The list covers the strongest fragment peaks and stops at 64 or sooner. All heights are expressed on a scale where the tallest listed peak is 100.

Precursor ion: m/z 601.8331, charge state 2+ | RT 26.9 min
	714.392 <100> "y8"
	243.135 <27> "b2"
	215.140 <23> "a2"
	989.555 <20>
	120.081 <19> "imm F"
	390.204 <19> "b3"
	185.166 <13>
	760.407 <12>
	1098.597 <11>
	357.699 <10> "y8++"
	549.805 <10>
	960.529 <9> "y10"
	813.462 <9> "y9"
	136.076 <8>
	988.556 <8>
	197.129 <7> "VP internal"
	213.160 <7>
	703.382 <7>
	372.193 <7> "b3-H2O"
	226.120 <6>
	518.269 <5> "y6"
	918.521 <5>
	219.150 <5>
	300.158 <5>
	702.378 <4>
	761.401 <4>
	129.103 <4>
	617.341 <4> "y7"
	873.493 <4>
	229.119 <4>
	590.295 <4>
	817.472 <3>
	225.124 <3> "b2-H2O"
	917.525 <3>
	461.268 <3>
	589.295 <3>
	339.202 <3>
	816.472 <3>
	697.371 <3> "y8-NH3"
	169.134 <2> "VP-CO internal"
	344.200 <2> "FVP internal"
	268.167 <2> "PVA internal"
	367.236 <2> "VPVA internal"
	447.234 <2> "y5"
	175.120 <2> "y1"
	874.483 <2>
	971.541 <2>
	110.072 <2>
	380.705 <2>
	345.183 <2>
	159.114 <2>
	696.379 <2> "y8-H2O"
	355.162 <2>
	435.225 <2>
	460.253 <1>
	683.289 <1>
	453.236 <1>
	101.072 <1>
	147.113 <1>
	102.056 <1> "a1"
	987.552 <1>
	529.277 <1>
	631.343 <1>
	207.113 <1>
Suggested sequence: ELFVPVASAGGR
Confidence in the match: 0.99
Calculated mass: 1201.6455 Da
Matched intensity: 59%
Source protein: CRISPR-associated protein TM1802 (Cas_TM1802) (SAMN02745219_03415, A0A1M6MEN3)
Residues whose order the peaks leave open: E1-L2, S8-G11
Likely co-fragmented peptide: VIATILESTPR, charge 2, m/z 600.36; its peaks: 213.160 (b2); 460.253 (y4); 589.295 (y5); 702.378 (y6); 987.552 (y9)

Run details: Material from Desulfofundulus sp. TPOSR was analysed. Protein digestion was performed with trypsin. How were the spectra acquired? On Orbitrap Exploris 480, using HCD.